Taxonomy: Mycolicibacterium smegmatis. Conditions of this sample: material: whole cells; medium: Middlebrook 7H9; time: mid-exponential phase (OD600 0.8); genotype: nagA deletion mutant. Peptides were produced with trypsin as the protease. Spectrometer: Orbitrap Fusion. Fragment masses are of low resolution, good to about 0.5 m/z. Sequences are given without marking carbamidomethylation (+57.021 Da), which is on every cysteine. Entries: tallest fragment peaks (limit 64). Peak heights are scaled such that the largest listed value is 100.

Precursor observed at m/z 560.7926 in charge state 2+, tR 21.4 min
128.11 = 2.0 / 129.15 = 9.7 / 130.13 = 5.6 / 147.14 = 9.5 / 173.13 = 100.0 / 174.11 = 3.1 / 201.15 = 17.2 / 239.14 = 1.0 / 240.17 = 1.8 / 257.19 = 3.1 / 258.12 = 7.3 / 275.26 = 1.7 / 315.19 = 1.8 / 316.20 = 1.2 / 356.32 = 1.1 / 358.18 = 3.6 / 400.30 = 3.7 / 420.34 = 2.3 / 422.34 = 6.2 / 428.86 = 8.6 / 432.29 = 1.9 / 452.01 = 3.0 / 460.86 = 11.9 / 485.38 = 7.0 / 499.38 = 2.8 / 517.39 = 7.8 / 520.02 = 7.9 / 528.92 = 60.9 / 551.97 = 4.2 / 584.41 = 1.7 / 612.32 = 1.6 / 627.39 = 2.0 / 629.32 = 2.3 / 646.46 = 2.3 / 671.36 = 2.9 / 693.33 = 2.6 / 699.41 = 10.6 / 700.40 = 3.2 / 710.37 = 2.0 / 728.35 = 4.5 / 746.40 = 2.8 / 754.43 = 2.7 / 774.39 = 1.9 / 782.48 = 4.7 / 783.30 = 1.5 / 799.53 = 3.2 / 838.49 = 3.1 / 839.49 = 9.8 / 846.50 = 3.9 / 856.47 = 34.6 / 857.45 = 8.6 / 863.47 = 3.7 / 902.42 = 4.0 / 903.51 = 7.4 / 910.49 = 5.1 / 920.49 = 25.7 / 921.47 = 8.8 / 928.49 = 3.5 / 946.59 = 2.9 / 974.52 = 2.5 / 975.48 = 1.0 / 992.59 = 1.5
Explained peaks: 147.14: y1; 422.34: y3; 693.33: y5; 863.47: y7; 920.49: y8; 460.86: y8^2; 517.39: y9^2; 201.15: b2; 315.19: b4; 584.41: b6; 699.41: b7; 974.52: b9; 129.15: y1-18; 257.19: y2-18; 902.42: y8-18; 903.51: y8-17; 240.17: b3-18; 173.13: a2; 400.30: a5; 946.59: a9; 551.97: precursor-18^2; 700.40: b7 isotope; 921.47: y8 isotope; 975.48: b9 isotope
ID: SLGGIRDM[+15.9949]QK
Conf.: 0.99
Mods: oxidation on M8 | Precursor error: +0.0 ppm | Explained intensity: 53% | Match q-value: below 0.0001 | From protein: Small ribosomal subunit protein uS2 (rpsB, A0QVB8) | Taxon: Mycolicibacterium smegmatis | Measured neutral mass: 1119.571 Da